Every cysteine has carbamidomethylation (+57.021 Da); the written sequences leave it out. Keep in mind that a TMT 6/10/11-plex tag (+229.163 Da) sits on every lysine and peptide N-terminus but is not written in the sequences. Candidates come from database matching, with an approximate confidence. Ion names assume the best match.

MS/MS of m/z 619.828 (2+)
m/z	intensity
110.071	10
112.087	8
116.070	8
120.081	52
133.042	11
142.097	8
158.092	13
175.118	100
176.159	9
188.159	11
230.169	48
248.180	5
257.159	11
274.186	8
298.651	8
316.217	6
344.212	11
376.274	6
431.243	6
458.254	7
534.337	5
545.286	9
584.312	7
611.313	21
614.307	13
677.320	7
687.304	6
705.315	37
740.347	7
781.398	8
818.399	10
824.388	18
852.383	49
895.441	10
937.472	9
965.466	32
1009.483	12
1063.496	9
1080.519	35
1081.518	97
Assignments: y1 +R 175.118; y2 +V 274.186; y4 +FL 534.337; y6 +SC 781.398; y7 +N 895.441; b1 +N 344.212; b2 +N 458.254; b3 +S 545.286; b4 +C 705.315; b5 +F 852.383; b6 +L 965.466; y1-NH3 158.092; y2-NH3 257.159; b4-H2O 687.304; a1 316.217; a4 677.320; a5 824.388; a6 937.472; precursor-NH3++ 611.313; imm. R-NH3 112.087; imm. F 120.081; imm. C(cam) 133.042; whole tag 230.169
Ranking:
  NNSCFLVR: secure
Modified residues: only the fixed ones | Molecular formula: C50[13C]4H88N15[15N]O15S | Calculated mass: 1237.6440 Da | Source protein: Large ribosomal subunit protein eL28 (NEMVEDRAFT_v1g236761, A7RYT2) | Position in protein: 12-19 | Protein's organism: Nematostella vectensis | Observed mass: 1237.641 Da | Order taken from the database: none

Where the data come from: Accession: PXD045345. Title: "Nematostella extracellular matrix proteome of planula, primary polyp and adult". Organism of origin: Nematostella vectensis. The sample: material: decellularized mesoglea (extracellular matrix). The protein sample was treated with trypsin for digestion. Spectrometer: Q Exactive.